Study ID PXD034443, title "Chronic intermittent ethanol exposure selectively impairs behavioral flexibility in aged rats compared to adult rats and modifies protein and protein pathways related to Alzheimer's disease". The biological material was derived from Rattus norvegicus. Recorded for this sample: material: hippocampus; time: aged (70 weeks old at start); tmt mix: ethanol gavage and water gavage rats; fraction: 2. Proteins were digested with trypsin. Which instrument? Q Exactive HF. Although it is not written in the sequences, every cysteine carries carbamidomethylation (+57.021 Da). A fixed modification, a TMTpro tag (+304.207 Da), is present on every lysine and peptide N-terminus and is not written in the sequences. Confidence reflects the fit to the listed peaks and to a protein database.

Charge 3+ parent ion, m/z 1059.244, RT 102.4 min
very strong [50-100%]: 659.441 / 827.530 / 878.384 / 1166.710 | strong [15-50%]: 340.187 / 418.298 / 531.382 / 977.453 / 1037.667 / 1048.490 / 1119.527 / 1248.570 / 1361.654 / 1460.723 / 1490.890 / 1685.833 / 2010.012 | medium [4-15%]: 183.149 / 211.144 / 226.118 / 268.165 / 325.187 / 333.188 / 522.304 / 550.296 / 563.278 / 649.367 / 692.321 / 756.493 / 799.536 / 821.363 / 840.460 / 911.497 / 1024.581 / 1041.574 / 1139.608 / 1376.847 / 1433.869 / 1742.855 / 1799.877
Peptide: LLQPAPLEPLGGPGAVLEAAVGEETEGTR - very high
Molecular formula: C134[13C]7H232N34[15N]2O46
Theoretical neutral mass: 3174.7097 Da
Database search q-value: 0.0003
Neutral mass: 3174.710 Da
Ions assigned: [(827.53, "b5"), (659.44, "b3"), (1166.71, "b8"), (878.38, "y8"), (1361.65, "y13"), (1119.53, "y11"), (1248.57, "y12"), (1048.49, "y10"), (977.45, "y9"), (1460.72, "y14"), (531.38, "b2"), (340.19, "internal PLE"), (1685.83, "y17"), (1037.67, "b7"), (2010.01, "y21"), (418.30, "b1"), (1490.89, "b12"), (183.15, "internal PL-CO"), (325.19, "internal PLGG"), (1376.85, "b10"), (1433.87, "b11"), (333.19, "y3"), (211.14, "internal PL"), (692.32, "y6"), (226.12, "internal QP"), (1799.88, "y19"), (799.54, "a5"), (821.36, "y7"), (756.49, "b4"), (1742.86, "y18"), (563.28, "y5"), (268.17, "internal PLG")]